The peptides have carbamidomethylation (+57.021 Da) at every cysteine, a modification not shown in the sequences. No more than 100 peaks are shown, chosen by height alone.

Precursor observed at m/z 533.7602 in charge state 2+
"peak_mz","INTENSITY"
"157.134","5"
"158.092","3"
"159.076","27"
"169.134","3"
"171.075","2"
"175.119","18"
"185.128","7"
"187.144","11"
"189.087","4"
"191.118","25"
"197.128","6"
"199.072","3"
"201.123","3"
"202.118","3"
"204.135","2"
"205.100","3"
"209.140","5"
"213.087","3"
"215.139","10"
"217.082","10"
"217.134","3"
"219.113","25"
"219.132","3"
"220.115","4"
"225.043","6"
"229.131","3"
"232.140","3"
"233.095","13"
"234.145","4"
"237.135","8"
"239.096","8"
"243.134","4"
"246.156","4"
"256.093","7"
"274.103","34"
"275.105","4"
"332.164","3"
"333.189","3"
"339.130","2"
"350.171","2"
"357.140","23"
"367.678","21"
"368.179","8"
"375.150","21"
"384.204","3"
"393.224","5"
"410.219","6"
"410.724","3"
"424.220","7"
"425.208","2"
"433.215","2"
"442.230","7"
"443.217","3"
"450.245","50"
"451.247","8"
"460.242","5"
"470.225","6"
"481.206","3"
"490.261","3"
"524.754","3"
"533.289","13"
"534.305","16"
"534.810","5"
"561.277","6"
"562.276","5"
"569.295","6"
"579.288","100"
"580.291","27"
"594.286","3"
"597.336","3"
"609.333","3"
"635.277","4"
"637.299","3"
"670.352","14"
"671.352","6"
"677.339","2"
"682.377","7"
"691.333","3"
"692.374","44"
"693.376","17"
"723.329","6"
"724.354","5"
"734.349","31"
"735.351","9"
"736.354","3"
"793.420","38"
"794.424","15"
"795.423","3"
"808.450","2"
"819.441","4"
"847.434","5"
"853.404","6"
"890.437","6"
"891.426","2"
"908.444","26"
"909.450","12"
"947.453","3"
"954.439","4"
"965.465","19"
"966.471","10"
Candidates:
- TGDTIEGFAR (high)
Modified residues: none
Molecular formula: C45H71N13O17
Calculated monoisotopic mass: 1065.5091 Da
Error: -3.0 ppm
Intensity explained: 61%
Cleavages seen: 9 of 9
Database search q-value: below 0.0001
Residues whose order the peaks leave open: none
Peak labels: 175.119 = y1, 246.156 = y2, 393.224 = y3, 450.245 = y4, 579.288 = y5, 692.374 = y6, 793.420 = y7, 908.444 = y8, 965.465 = y9, 159.076 = b2, 274.103 = b3, 375.150 = b4, 158.092 = y1-17, 229.131 = y2-17, 433.215 = y4-17, 561.277 = y5-18, 890.437 = y8-18, 891.426 = y8-17, 947.453 = y9-18, 256.093 = b3-18, 357.140 = b4-18, 470.225 = b5-18, 524.754 = prec-18^2, 187.144 = internal-TI-28, 189.087 = internal-DT-28, 197.128 = internal-TI-18, 199.072 = internal-DT-18, 215.139 = internal-TI, 217.082 = internal-DT, 243.134 = internal-IE, 275.105 = b3 M+1, 451.247 = y4 M+1, 562.276 = y5-18 M+1, 580.291 = y5 M+1, 693.376 = y6 M+1, 794.424 = y7 M+1, 795.423 = y7 M+2, 909.450 = y8 M+1, 966.471 = y9 M+1
Likely interfering peptide: AFLPM[Oxidation]SQAGK/2 at m/z 533.27, with 204.135 = y2, 219.113 = b2, 490.261 = y5, 637.299 = y6, 734.349 = y7, 847.434 = y8

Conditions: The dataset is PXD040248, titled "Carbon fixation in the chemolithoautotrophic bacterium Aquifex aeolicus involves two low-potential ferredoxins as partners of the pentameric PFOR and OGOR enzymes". The biological material was derived from Aquifex aeolicus. Sample conditions: strain: VF5; material: cells; medium: SME mineral medium with thiosulfate under H2/CO2; time: late exponential phase; extract: total protein extract (5% SDS), S-Trap digestion. Protein digestion was performed with trypsin. Recorded with HCD fragmentation (instrument: Q Exactive).